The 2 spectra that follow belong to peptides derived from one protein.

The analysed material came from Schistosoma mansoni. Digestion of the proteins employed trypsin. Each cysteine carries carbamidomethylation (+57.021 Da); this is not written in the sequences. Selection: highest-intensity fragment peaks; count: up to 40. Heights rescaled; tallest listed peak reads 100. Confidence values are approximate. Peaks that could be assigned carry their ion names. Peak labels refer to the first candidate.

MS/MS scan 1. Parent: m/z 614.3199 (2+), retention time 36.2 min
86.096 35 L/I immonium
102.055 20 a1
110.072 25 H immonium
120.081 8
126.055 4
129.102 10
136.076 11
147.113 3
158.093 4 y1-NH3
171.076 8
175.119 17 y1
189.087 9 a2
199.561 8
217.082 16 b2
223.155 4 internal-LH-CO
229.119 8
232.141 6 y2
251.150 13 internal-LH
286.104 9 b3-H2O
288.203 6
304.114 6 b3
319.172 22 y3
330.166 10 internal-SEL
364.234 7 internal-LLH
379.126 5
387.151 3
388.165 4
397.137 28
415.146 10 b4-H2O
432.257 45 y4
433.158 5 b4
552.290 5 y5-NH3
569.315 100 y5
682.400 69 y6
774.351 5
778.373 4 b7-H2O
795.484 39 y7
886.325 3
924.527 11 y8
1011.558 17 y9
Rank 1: ESSELLHLSGR
Confidence: 0.99

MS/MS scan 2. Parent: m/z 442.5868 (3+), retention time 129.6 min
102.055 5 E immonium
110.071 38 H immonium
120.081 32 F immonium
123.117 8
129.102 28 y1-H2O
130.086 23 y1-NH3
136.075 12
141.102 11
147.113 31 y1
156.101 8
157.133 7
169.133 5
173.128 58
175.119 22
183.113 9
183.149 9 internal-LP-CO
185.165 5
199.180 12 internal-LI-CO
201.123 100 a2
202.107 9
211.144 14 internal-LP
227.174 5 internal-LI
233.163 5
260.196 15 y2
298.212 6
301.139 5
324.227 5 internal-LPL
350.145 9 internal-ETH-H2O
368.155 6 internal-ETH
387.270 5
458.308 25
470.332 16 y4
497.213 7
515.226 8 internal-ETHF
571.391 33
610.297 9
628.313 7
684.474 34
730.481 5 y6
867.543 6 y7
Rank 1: DLETHFLPLIK
Confidence: 0.99

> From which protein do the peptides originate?
Serine/threonine protein phosphatase 2a regulatory subunit A, putative (G4LUR0).

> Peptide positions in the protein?
DLETHFLPLIK (123-133), ESSELLHLSGR (584-594).

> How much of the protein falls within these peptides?
22 of its 594 residues (4%).